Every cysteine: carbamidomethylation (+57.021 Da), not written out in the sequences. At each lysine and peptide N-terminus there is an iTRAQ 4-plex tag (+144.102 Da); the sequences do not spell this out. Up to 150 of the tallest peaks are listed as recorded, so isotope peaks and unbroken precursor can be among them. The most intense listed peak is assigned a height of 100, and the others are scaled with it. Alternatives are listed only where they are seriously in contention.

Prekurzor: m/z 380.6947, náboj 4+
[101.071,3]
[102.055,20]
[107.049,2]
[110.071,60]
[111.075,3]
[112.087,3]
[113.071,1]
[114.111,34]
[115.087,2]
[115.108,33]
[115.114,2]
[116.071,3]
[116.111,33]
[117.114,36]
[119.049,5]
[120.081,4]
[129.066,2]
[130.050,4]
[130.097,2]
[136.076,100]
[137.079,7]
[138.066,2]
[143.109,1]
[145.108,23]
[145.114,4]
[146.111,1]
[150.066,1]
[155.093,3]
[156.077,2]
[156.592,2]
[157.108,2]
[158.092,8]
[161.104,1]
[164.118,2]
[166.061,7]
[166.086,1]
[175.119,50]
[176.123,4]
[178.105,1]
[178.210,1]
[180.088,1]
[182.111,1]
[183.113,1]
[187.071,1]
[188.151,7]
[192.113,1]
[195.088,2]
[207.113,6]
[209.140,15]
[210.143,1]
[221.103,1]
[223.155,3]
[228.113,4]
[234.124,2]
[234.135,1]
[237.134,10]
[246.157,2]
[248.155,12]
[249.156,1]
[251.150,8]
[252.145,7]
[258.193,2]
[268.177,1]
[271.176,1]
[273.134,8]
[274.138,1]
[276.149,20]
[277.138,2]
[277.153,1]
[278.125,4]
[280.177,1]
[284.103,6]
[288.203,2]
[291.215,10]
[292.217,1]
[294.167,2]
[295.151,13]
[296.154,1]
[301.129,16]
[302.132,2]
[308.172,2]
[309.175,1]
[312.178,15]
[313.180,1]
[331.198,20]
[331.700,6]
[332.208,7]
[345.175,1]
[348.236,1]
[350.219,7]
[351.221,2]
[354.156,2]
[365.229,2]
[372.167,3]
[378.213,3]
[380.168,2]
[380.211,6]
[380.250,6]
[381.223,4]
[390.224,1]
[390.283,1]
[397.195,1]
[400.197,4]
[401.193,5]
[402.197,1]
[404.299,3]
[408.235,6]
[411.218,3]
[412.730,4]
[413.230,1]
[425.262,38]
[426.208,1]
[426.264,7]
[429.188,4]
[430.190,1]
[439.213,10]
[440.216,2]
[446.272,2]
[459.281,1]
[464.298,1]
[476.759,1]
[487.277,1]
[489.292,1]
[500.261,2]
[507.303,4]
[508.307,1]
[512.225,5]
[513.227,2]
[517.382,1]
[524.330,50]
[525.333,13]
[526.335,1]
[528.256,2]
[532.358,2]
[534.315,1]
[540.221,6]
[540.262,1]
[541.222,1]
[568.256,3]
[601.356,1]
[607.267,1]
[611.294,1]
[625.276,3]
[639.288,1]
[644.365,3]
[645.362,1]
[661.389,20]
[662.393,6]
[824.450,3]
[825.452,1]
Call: MYEGAYHVLHR
Probability: 99%
Competing matches: none close
PTMs: only the fixed ones
Elemental formula: C66[13C]3H102N19[15N]O17S
Calculated monoisotopic mass: 1518.7524 Da
Mass error: -1.7 ppm
Intensity explained: 80%
Cleavages seen: 10 of 10
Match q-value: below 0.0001
Protein's organism: Mus musculus
Observed mass: 1518.750 Da
Fragment ions: 175.12 is y1; 312.18 is y2; 156.59 is y2^2+; 425.26 is y3; 524.33 is y4; 661.39 is y5; 331.20 is y5^2+; 824.45 is y6; 412.73 is y6^2+; 476.76 is y8^2+; 276.15 is b1; 439.21 is b2; 568.26 is b3; 625.28 is b4; 157.11 is y1-H2O; 158.09 is y1-NH3; 294.17 is y2-H2O; 295.15 is y2-NH3; 408.24 is y3-NH3; 507.30 is y4-NH3; 644.37 is y5-NH3; 607.27 is b4-H2O; 248.16 is a1; 411.22 is a2; 540.26 is a3; 101.07 is internal GA-CO; 129.07 is internal GA; 187.07 is internal EG; 209.14 is internal HV-CO; 223.16 is internal LH-CO; 237.13 is internal HV; 251.15 is internal LH; 273.13 is internal YH-CO; 301.13 is internal YH; 350.22 is internal HVL; 372.17 is internal AYH; 400.20 is internal YHV; 429.19 is internal GAYH; 487.28 is internal HVLH; 102.06 is imm. E; 110.07 is imm. H; 112.09 is imm. R-NH3; 136.08 is imm. Y; 145.11 is intact tag; 114.11 is reporter; 115.11 is reporter; 115.11 is reporter; 116.11 is reporter; 117.11 is reporter; 111.08 is imm. H isotope; 137.08 is imm. Y isotope; 146.11 is intact tag isotope; 176.12 is y1 isotope; 210.14 is internal HV-CO isotope; 249.16 is a1 isotope; 274.14 is internal YH-CO isotope; 277.15 is b1 isotope; 296.15 is y2-NH3 isotope; 302.13 is internal YH isotope; 313.18 is y2 isotope; 331.70 is y5^2+ isotope; 351.22 is internal HVL isotope; 413.23 is y6^2+ isotope; 426.26 is y3 isotope; 430.19 is internal GAYH isotope; 440.22 is b2 isotope; 508.31 is y4-NH3 isotope; 525.33 is y4 isotope; 526.34 is y4 2nd isotope; 662.39 is y5 isotope; 825.45 is y6 isotope

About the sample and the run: The biological material was derived from Mus musculus. Sample conditions: material: sperm; itraq mix: Cmtm4 knockout and wild type. enzyme=trypsin. Acquired on Q Exactive.